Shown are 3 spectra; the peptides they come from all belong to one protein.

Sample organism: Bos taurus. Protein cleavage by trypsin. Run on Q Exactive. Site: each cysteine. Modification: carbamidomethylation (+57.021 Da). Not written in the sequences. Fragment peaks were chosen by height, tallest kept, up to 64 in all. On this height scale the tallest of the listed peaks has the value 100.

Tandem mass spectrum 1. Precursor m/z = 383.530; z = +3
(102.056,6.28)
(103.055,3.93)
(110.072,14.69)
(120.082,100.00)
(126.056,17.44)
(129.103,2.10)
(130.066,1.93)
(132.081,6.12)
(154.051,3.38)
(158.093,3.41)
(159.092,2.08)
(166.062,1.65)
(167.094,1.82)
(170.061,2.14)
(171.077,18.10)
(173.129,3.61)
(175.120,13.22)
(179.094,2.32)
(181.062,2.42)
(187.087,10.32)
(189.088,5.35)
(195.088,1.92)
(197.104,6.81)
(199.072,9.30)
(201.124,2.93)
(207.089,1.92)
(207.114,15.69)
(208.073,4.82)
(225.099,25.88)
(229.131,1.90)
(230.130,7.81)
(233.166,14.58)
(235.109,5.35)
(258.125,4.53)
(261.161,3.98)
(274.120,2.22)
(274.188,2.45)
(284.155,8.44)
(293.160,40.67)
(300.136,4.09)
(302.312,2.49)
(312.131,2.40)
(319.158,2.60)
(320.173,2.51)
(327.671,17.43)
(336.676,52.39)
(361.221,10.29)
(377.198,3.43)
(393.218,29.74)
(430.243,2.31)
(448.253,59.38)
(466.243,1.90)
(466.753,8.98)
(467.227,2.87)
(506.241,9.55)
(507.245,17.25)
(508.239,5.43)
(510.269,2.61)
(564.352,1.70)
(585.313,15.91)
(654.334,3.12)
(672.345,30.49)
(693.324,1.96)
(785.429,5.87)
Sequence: ESFLSHSSVR
Assignment confidence: 0.99
Interpreted peaks: 102.056 is a(1); 110.072 is imm(H); 120.082 is imm(F); 158.093 is y(1)-17; 173.129 is internal LS-28; 175.120 is y(1); 189.088 is a(2); 197.104 is internal SH-28; 199.072 is b(2)-18; 201.124 is internal LS; 207.089 is internal SH-18; 207.114 is internal SF-28; 225.099 is internal SH; 233.166 is internal FL-28; 235.109 is internal SF; 261.161 is internal FL; 274.188 is y(2); 284.155 is y(5)-18^2; 293.160 is y(5)^2; 312.131 is internal SHS; 327.671 is y(6)-18^2; 336.676 is y(6)^2; 361.221 is y(3); 393.218 is y(7)^2; 430.243 is y(4)-18; 448.253 is y(4); 466.753 is y(8)^2; 510.269 is y(9)^2; 585.313 is y(5); 654.334 is y(6)-18; 672.345 is y(6); 785.429 is y(7)

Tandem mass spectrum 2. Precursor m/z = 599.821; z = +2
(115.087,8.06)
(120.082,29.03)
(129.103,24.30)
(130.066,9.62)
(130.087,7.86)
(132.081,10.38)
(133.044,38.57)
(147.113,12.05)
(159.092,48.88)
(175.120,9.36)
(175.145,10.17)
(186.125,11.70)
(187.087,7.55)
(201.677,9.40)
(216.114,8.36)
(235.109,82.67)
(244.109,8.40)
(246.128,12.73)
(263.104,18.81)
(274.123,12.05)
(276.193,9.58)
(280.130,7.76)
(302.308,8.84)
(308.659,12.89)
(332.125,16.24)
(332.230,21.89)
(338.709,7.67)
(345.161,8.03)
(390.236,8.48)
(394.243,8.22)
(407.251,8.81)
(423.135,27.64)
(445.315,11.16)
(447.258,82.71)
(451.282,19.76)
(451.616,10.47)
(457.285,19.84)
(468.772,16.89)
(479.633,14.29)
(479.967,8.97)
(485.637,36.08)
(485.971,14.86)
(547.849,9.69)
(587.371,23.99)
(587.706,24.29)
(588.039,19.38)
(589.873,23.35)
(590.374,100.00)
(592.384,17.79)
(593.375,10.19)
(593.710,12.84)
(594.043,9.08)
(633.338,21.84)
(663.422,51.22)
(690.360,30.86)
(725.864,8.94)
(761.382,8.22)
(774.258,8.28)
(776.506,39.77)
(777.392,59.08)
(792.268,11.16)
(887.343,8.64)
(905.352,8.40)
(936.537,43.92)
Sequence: DFCLAFIGKK
Assignment confidence: 0.99
Interpreted peaks: 120.082 is imm(F); 129.103 is y(1)-18; 130.087 is y(1)-17; 133.044 is imm(C(cam)); 147.113 is y(1); 235.109 is a(2); 263.104 is b(2); 332.230 is y(3); 345.161 is internal CLA; 423.135 is b(3); 445.315 is y(4); 468.772 is y(8)^2; 592.384 is y(5); 663.422 is y(6); 776.506 is y(7); 936.537 is y(8)

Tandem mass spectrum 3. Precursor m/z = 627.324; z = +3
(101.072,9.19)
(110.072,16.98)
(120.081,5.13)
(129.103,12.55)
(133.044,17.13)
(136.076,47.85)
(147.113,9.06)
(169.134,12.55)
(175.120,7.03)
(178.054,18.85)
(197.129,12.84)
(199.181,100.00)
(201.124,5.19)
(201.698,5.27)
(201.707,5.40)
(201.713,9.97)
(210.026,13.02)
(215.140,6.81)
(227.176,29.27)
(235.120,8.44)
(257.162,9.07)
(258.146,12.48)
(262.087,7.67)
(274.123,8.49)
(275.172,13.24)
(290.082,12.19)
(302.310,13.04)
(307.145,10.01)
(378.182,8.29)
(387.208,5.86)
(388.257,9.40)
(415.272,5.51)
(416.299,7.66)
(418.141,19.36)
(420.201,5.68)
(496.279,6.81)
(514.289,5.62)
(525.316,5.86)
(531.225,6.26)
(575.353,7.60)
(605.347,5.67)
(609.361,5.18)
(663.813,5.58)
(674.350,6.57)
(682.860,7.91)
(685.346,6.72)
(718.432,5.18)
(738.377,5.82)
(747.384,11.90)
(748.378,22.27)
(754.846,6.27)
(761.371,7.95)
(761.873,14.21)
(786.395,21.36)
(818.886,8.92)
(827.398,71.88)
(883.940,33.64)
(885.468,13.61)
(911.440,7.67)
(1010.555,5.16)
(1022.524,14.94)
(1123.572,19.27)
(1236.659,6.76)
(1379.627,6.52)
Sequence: ILCEQITHVTCHLQK
Assignment confidence: 0.99
Interpreted peaks: 101.072 is imm(Q); 110.072 is imm(H); 129.103 is y(1)-18; 133.044 is imm(C(cam)); 147.113 is y(1); 197.129 is internal IT-18; 199.181 is a(2); 201.124 is internal VT; 215.140 is internal IT; 227.176 is b(2); 257.162 is y(2)-18; 258.146 is y(2)-17; 262.087 is internal TC; 274.123 is internal LC; 275.172 is y(2); 290.082 is internal CE; 387.208 is b(3); 388.257 is y(3); 418.141 is internal CEQ; 525.316 is y(4); 531.225 is internal LCEQ; 674.350 is y(11)-17^2; 682.860 is y(11)^2; 685.346 is y(5); 738.377 is y(12)-18^2; 747.384 is y(12)^2; 786.395 is y(6); 818.886 is y(13)-17^2; 827.398 is y(13)^2; 883.940 is y(14)^2; 885.468 is y(7); 1022.524 is y(8); 1123.572 is y(9); 1236.659 is y(10)

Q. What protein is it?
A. NACHT domain-containing protein (LOC100301263, G3N2C1).

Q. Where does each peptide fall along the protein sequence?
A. ESFLSHSSVR (584-593), ILCEQITHVTCHLQK (594-608), DFCLAFIGKK (622-631).

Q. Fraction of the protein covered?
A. Residues covered: 35; residues in the protein: 937; coverage: 4%.